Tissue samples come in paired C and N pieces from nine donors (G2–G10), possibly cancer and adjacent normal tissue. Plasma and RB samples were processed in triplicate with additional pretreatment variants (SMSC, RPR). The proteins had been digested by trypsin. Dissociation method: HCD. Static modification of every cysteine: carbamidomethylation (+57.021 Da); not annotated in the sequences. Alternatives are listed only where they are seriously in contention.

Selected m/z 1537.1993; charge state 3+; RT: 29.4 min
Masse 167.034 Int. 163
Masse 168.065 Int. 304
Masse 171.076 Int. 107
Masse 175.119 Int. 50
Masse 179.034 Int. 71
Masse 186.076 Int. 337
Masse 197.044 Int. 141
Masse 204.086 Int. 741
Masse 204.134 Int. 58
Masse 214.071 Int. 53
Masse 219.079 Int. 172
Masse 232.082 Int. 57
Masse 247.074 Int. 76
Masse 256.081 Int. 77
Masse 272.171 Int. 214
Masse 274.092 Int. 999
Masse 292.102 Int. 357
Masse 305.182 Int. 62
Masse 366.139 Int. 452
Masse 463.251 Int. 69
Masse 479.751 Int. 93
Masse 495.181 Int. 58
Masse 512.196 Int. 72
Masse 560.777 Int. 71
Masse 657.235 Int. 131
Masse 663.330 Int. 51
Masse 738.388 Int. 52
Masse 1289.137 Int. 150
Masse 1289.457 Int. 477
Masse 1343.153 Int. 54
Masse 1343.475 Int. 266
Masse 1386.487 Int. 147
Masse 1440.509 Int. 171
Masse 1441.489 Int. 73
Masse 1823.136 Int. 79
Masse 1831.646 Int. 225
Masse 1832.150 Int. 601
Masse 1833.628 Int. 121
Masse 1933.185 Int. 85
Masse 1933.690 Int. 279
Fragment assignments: no assignments
Suggested sequence: unidentified